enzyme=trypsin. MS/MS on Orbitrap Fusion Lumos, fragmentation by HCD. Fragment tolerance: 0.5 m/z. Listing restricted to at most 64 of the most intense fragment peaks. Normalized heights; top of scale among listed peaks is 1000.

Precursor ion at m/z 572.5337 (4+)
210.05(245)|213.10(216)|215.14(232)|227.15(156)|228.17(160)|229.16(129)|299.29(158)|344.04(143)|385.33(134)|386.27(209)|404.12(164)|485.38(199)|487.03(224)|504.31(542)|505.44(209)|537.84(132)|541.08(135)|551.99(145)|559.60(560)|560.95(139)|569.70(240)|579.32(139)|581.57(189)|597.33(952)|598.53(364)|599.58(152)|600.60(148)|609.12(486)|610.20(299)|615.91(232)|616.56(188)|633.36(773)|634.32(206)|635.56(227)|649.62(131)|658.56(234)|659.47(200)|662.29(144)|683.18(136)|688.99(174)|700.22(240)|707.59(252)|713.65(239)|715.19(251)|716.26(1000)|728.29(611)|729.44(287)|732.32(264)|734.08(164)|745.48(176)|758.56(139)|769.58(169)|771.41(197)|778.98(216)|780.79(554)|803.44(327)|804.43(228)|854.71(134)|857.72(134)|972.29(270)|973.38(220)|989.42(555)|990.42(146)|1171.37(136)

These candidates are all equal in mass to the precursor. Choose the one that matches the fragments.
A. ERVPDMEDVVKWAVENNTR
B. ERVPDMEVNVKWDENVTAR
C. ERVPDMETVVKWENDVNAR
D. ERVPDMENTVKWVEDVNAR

ERVPDMEDVVKWAVENNTR, option A. Matched b and y ion counts: 19 for A, 13 for B, 9 for C and 10 for D.

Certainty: 99%
What each peak is:
299.29 b5(2+)
385.33 b3
504.31 y4
505.44 y4 M+1
559.60 y9(2+)
579.32 b5-H2O
597.33 b5
609.12 y10(2+)
633.36 y5
634.32 y5 M+1
658.56 y11(2+)
716.26 y12(2+)
728.29 b6
729.44 b6 M+1
732.32 y6
734.08 b12-H2O(2+)
769.58 b13-H2O(2+)
780.79 y13(2+)
803.44 y7
972.29 b8
989.42 y8
990.42 y8 M+1